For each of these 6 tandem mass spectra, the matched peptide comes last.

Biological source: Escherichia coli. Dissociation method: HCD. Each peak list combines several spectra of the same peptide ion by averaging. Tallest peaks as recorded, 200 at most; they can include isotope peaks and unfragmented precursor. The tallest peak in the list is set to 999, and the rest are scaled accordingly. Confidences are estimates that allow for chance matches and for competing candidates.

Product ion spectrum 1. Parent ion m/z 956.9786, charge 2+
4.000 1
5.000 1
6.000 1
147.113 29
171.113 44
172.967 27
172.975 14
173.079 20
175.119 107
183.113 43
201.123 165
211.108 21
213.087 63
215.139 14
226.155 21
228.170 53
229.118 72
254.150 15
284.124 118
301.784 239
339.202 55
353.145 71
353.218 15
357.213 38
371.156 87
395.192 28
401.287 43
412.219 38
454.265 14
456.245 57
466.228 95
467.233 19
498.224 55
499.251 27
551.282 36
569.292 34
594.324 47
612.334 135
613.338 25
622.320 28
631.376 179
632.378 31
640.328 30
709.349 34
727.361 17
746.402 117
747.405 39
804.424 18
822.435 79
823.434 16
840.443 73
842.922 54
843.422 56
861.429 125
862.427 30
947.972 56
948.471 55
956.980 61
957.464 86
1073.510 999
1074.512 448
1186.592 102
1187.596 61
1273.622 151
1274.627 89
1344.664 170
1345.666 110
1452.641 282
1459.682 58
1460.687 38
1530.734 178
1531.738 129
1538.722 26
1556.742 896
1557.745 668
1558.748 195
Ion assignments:
175.12  y1 +R
401.29  y3 +LL
631.38  y5 +TE
746.40  y6 +D
861.43  y7 +D
1073.51  y9 +PD
1186.59  y10 +I
1273.62  y11 +S
1344.66  y12 +A
1459.68  y13 +D
1556.74  y14 +P
842.92  y15²⁺ +K
229.12  b2 +EV
357.21  b3 +K
454.27  b4 +P
569.29  b5 +D
640.33  b6 +A
727.36  b7 +S
840.44  b8 +I
1538.72  y14-H2O
211.11  b2-H2O
339.20  b3-H2O
551.28  b5-H2O
622.32  b6-H2O
709.35  b7-H2O
822.44  b8-H2O
201.12  a2
612.33  a6
947.97  p-H2O²⁺
956.98  p²⁺
213.09  int(PD)
226.16  int(KP)
228.17  int(VK)
284.12  int(PDA)
371.16  int(PDAS)
412.22  int(KPDA)
613.34  a6 13C
632.38  y5 13C
747.41  y6 13C
823.43  b8-H2O 13C
843.42  y15²⁺ 13C
862.43  y7 13C
948.47  p-H2O²⁺ 13C
1074.51  y9 13C
1187.60  y10 13C
1274.63  y11 13C
1345.67  y12 13C
1460.69  y13 13C
1557.75  y14 13C
1558.75  y14 13C2
Peptide: EVKPDASIPDDDTELLR
Match probability: 99%
Mods: none | Formula: C81H133N21O32 | Calculated monoisotopic mass: 1911.9426 Da | Order not fixed by the main ion series: E1-V2, P9-D10, T13-E14

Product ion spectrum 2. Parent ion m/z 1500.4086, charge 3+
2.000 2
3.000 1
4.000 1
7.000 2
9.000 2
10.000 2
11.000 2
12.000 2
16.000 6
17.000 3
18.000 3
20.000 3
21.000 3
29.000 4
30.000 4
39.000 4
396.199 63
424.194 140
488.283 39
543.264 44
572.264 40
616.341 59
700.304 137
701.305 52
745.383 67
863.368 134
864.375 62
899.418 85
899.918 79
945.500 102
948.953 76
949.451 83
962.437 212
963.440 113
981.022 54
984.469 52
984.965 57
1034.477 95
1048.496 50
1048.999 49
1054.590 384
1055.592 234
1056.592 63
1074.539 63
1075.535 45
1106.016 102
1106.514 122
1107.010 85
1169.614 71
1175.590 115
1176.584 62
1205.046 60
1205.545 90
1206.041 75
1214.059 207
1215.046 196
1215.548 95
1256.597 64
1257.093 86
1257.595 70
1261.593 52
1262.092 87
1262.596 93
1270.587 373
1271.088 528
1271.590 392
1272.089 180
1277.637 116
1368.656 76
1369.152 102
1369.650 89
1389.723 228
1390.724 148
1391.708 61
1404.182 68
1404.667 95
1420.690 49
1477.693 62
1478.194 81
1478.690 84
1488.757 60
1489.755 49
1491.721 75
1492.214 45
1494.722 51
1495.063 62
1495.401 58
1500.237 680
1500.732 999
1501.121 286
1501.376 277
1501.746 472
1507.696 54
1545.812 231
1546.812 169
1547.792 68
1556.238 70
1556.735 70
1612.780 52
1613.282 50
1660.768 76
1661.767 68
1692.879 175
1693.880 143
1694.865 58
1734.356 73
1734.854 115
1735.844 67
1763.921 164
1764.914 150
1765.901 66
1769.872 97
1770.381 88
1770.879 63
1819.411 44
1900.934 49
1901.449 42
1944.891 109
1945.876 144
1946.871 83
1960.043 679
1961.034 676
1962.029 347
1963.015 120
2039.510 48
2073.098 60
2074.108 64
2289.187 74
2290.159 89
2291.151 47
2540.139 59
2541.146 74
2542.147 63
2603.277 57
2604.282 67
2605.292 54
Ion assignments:
488.28  y4
616.34  y5 +Q
745.38  y6 +E
945.50  y8 +SI
1074.54  y9 +E
1175.59  y10 +T
1389.72  y12 +LT
1545.81  y14 +GV
1692.88  y15 +F
1763.92  y16 +A
1960.04  y18 +PV
2073.10  y19 +I
2289.19  y21 +SE
424.19  b5
700.30  b7 +FE
863.37  b8 +Y
962.44  b9 +V
1660.77  b18
899.42  b19²⁺ +H
948.95  b20²⁺ +V
984.47  b21²⁺ +A
1048.50  b22²⁺ +Q
1106.02  b23²⁺ +D
1214.06  b25²⁺ +SE
1270.59  b26²⁺ +I
1368.66  b28²⁺ +PV
1404.18  b29²⁺ +A
1477.69  b30²⁺ +F
1205.05  b25-H2O²⁺
1261.59  b26-H2O²⁺
396.20  a5
1494.72  p-NH3³⁺
701.31  b7 13C
864.38  b8 13C
899.92  b19²⁺ 13C
949.45  b20²⁺ 13C
963.44  b9 13C
984.97  b21²⁺ 13C
1049.00  b22²⁺ 13C
1075.54  y9 13C
1106.51  b23²⁺ 13C
1107.01  b23²⁺ 13C2
1176.58  y10 13C
1205.55  b25-H2O²⁺ 13C
1206.04  b25-H2O²⁺ 13C2
1262.09  b26-H2O²⁺ 13C
1262.60  b26-H2O²⁺ 13C2
1271.09  b26²⁺ 13C
1271.59  b26²⁺ 13C2
1272.09  b26²⁺ 13C3
1369.15  b28²⁺ 13C
1369.65  b28²⁺ 13C2
1390.72  y12 13C
1391.71  y12 13C2
1404.67  b29²⁺ 13C
1478.19  b30²⁺ 13C
1478.69  b30²⁺ 13C2
1495.06  p-NH3³⁺ 13C
1495.40  p-NH3³⁺ 13C2
1546.81  y14 13C
1547.79  y14 13C2
1661.77  b18 13C
1693.88  y15 13C
1694.87  y15 13C2
1764.91  y16 13C
1765.90  y16 13C2
1961.03  y18 13C
1962.03  y18 13C2
1963.02  y18 13C3
2074.11  y19 13C
2290.16  y21 13C
2291.15  y21 13C2
Peptide: GGTAHFEYVAGGASNGLAHVAQDSEIPVAFGVLTTESIEQAIER
Match probability: 99%
Mods: none | Formula: C197H304N54O67 | Calculated monoisotopic mass: 4498.2041 Da | Order not fixed by the main ion series: G1-H5, F6-E7, A10-A18, S24-E25, P27-V28, G31-V32, L33-T34, S37-I38, A41-R44

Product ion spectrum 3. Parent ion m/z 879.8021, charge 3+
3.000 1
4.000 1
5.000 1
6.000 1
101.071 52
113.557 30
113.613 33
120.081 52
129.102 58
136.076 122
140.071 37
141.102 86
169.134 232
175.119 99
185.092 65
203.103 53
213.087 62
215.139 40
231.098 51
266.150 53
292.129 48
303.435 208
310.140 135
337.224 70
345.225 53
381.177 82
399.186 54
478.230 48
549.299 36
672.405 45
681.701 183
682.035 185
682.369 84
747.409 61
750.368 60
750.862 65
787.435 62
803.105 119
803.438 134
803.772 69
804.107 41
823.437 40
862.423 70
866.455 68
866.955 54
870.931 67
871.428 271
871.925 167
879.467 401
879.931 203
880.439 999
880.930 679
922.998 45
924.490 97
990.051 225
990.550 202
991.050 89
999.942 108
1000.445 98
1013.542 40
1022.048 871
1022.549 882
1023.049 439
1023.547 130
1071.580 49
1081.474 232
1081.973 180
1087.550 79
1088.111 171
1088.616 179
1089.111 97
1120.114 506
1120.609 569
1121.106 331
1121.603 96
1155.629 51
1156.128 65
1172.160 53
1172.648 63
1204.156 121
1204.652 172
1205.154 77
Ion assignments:
175.12  y1 +R
345.23  y3 +AV
866.46  y16²⁺
923.00  y17²⁺ +L
1022.05  y19²⁺ +PT
1071.58  y20²⁺ +V
1120.11  y21²⁺ +P
1155.63  y22²⁺ +A
1204.16  y23²⁺ +P
803.11  y23³⁺
231.10  b2 +ET
399.19  b4 +PA
990.05  y19-CH4SO²⁺
1013.54  y19-NH3²⁺
1088.11  y21-CH4SO²⁺
1172.16  y23-CH4SO²⁺
213.09  b2-H2O
310.14  b3-H2O
381.18  b4-H2O
478.23  b5-H2O
203.10  a2
185.09  int(SP)
215.14  int(TL)
266.15  int(PAP)
803.44  y23³⁺ 13C
803.77  y23³⁺ 13C2
804.11  y23³⁺ 13C3
866.96  y16²⁺ 13C
990.55  y19-CH4SO²⁺ 13C
991.05  y19-CH4SO²⁺ 13C2
1022.55  y19²⁺ 13C
1023.05  y19²⁺ 13C2
1023.55  y19²⁺ 13C3
1088.62  y21-CH4SO²⁺ 13C
1089.11  y21-CH4SO²⁺ 13C2
1120.61  y21²⁺ 13C
1121.11  y21²⁺ 13C2
1121.60  y21²⁺ 13C3
1156.13  y22²⁺ 13C
1172.65  y23-CH4SO²⁺ 13C
1204.65  y23²⁺ 13C
1205.15  y23²⁺ 13C2
Peptide: ETPAPVPTLSPLRAEAVSIM(ox)TDAVR
Match probability: 90%
Mods: oxidation on M20 | Formula: C114H193N31O38S | Calculated monoisotopic mass: 2636.3844 Da | Order not fixed by the main ion series: E1-T2, P7-T8, S10-D22, A23-V24

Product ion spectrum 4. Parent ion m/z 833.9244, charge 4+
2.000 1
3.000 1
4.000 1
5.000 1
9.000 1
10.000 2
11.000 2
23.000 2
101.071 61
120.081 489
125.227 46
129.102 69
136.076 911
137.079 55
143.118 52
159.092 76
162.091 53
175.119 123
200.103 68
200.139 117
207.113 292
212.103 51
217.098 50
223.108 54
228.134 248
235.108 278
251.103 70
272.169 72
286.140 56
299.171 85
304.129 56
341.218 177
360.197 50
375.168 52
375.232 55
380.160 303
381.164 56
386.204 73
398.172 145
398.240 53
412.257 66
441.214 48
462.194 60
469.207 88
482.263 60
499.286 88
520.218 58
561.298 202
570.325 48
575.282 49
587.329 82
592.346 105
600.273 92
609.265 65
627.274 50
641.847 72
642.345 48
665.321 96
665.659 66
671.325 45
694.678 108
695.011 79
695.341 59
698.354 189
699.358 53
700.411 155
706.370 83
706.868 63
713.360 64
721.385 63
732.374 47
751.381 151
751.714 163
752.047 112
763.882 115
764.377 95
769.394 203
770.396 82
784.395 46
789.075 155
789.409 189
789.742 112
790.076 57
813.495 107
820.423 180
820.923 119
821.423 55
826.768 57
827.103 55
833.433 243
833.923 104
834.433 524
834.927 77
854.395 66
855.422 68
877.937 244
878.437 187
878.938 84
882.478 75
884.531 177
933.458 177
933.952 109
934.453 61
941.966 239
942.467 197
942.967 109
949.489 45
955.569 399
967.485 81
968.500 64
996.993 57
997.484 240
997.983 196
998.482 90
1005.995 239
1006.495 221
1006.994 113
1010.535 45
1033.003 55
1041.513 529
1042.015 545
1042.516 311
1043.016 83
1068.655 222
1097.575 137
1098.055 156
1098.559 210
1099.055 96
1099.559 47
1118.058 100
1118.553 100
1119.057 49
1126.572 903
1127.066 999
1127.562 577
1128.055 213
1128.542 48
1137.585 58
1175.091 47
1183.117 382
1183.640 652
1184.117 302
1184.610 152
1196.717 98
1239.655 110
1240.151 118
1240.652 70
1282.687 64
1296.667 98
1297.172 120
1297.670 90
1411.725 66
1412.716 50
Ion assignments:
175.12  y1 +R
375.23  y3 +TV
561.30  y5 +GE
698.35  y6 +H
769.39  y7 +A
882.48  y8 +I
1010.54  y9 +Q
1097.58  y10 +S
1282.69  y12 +GK
641.85  y12²⁺
1411.73  y13 +E
706.37  y13²⁺
763.88  y14²⁺ +D
820.42  y15²⁺ +L
877.94  y16²⁺ +D
941.97  y17²⁺ +Q
1006.00  y18²⁺ +Q
1041.51  y19²⁺ +A
694.68  y19³⁺
1098.06  y20²⁺ +L
732.37  y20³⁺
1126.57  y21²⁺ +G
751.38  y21³⁺
1183.12  y22²⁺ +L
789.08  y22³⁺
1239.66  y23²⁺ +L
826.77  y23³⁺
235.11  b2 +FS
398.17  b3 +Y
469.21  b4 +A
627.27  b6 +SA
933.46  y17-NH3²⁺
996.99  y18-H2O²⁺
997.48  y18-NH3²⁺
1033.00  y19-NH3²⁺
1118.06  y21-NH3²⁺
217.10  b2-H2O
380.16  b3-H2O
609.27  b6-H2O
207.11  a2
441.21  a4
833.92  p⁴⁺
200.10  int(AQ)
223.11  int(SY-CO)
251.10  int(SY)
101.07  immonium Q
120.08  immonium F
136.08  immonium Y
137.08  immonium Y 13C
381.16  b3-H2O 13C
642.35  y12²⁺ 13C
695.01  y19³⁺ 13C
695.34  y19³⁺ 13C2
699.36  y6 13C
706.87  y13²⁺ 13C
751.71  y21³⁺ 13C
752.05  y21³⁺ 13C2
764.38  y14²⁺ 13C
770.40  y7 13C
789.41  y22³⁺ 13C
789.74  y22³⁺ 13C2
790.08  y22³⁺ 13C3
820.92  y15²⁺ 13C
821.42  y15²⁺ 13C2
827.10  y23³⁺ 13C
878.44  y16²⁺ 13C
878.94  y16²⁺ 13C2
933.95  y17-NH3²⁺ 13C
934.45  y17-NH3²⁺ 13C2
942.47  y17²⁺ 13C
942.97  y17²⁺ 13C2
997.98  y18-NH3²⁺ 13C
998.48  y18-NH3²⁺ 13C2
1006.50  y18²⁺ 13C
1006.99  y18²⁺ 13C2
1042.02  y19²⁺ 13C
1042.52  y19²⁺ 13C2
1043.02  y19²⁺ 13C3
1098.56  y20²⁺ 13C
1099.06  y20²⁺ 13C2
1099.56  y20²⁺ 13C3
1118.55  y21-NH3²⁺ 13C
1119.06  y21-NH3²⁺ 13C2
1127.07  y21²⁺ 13C
1127.56  y21²⁺ 13C2
1128.06  y21²⁺ 13C3
1240.15  y23²⁺ 13C
1240.65  y23²⁺ 13C2
1412.72  y13 13C
Peptide: FSYASALN(deam)LLGLAQQDLDEGKSQIAHGETVR
Match probability: 99%
Mods: deamidation on N8 | Formula: C145H230N40O50 | Calculated monoisotopic mass: 3331.6684 Da | Order not fixed by the main ion series: F1-S2, S5-A6, L7-N8, G20-K21, G27-E28, T29-V30

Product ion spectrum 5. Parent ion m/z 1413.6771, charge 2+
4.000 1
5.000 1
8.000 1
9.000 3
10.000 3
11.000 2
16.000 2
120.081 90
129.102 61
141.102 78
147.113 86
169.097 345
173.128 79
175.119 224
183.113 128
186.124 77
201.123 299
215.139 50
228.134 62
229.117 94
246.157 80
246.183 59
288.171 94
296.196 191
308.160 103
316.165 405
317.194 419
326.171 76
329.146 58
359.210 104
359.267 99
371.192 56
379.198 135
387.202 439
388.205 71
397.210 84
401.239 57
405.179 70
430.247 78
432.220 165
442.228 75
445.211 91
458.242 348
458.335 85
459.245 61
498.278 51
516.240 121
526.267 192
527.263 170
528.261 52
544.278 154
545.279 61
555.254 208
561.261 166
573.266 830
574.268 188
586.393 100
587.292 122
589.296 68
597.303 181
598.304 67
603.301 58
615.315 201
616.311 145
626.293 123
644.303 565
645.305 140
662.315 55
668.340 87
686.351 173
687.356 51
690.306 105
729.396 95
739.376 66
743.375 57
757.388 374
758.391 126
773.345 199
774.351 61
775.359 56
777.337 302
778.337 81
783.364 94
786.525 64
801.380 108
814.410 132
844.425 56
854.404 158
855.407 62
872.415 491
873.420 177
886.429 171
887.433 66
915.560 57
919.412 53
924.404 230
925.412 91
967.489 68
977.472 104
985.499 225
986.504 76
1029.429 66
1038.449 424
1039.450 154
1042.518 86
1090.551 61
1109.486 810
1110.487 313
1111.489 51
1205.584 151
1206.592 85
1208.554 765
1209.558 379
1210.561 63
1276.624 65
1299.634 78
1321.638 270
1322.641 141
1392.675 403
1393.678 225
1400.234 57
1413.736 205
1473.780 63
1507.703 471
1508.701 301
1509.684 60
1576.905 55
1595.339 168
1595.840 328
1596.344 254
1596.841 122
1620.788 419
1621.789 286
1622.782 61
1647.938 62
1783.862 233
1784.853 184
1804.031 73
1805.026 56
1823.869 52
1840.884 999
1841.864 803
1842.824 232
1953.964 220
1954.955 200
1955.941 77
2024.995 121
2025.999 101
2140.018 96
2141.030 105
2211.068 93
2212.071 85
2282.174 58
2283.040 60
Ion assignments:
175.12  y1 +R
246.16  y2 +A
317.19  y3 +A
432.22  y4 +D
561.26  y5 +E
690.31  y6 +E
777.34  y7 +S
924.40  y8 +F
1841.86  y17
1299.63  y25²⁺
229.12  b2 +EV
326.17  b3 +P
397.21  b4 +A
544.28  b5 +F
615.32  b6 +A
686.35  b7 +A
801.38  b8 +D
872.42  b9 +A
985.50  b10 +I
1042.52  b11 +G
1205.58  b12 +Y
308.16  b3-H2O
379.20  b4-H2O
526.27  b5-H2O
597.30  b6-H2O
668.34  b7-H2O
783.36  b8-H2O
854.40  b9-H2O
967.49  b10-H2O
201.12  a2
844.43  a9
316.17  int(PAF)
329.15  int(AADA)
371.19  int(ADAI)
387.20  int(PAFA)
405.18  int(FAAD)
458.24  int(PAFAA)
573.27  int(PAFAAD)
120.08  immonium F
388.21  int(PAFA) 13C
459.25  int(PAFAA) 13C
545.28  b5 13C
574.27  int(PAFAAD) 13C
598.30  b6-H2O 13C
616.31  b6 13C
687.36  b7 13C
778.34  y7 13C
855.41  b9-H2O 13C
873.42  b9 13C
925.41  y8 13C
986.50  b10 13C
1206.59  b12 13C
Peptide: EVPAFAADAIGYLDAIVAN(deam)FSEEDAAR
Match probability: 99%
Mods: deamidation on N19 | Formula: C126H188N30O44 | Calculated monoisotopic mass: 2825.3396 Da | Order not fixed by the main ion series: E1-V2, L13-N19

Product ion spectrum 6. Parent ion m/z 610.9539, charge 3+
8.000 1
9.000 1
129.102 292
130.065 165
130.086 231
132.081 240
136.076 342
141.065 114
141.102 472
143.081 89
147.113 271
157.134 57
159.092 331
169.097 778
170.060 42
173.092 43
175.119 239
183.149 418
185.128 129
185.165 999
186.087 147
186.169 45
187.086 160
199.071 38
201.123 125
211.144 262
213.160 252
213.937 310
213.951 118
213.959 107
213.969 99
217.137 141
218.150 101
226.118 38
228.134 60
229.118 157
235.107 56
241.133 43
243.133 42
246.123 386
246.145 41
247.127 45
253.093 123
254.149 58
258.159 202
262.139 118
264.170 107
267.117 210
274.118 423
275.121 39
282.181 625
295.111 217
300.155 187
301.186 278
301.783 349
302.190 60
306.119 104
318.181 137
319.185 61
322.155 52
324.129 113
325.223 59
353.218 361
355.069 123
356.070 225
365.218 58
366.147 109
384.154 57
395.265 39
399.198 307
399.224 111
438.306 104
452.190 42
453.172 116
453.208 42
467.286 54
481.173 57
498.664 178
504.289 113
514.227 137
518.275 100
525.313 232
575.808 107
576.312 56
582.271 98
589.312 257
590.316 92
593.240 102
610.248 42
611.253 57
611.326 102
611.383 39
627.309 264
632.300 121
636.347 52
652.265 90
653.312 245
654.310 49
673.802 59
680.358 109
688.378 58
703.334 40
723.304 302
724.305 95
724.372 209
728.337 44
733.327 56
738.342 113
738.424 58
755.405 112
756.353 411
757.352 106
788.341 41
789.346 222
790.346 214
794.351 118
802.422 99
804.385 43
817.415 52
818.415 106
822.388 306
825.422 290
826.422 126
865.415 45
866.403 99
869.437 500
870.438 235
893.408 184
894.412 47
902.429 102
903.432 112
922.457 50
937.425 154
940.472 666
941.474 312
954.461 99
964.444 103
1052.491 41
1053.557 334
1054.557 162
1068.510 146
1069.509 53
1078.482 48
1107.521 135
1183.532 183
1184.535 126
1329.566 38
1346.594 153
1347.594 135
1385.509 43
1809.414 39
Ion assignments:
175.12  y1 +R
322.16  y2 +M(ox)
582.27  y4 +M(ox)L
653.31  y5 +A
452.19  b5
652.27  b7 +EA
723.30  b8 +A
893.41  b10 +VA
964.44  b11 +A
258.16  y2-CH4SO
518.28  y4-CH4SO
589.31  y5-CH4SO
688.38  y6-CH4SO
865.42  a10
590.32  y5-CH4SO 13C
654.31  y5 13C
724.31  b8 13C
894.41  b10 13C
Peptide: GDAAHEAAVAAN(deam)VAM(ox)LM(ox)R
Match probability: 90%
Mods: deamidation on N12, oxidation on M15 and oxidation on M17 | Formula: C74H123N23O27S2 | Calculated monoisotopic mass: 1829.8400 Da | Order not fixed by the main ion series: G1-H5, E6-A7, V9-A10, N12-V13, M15-L16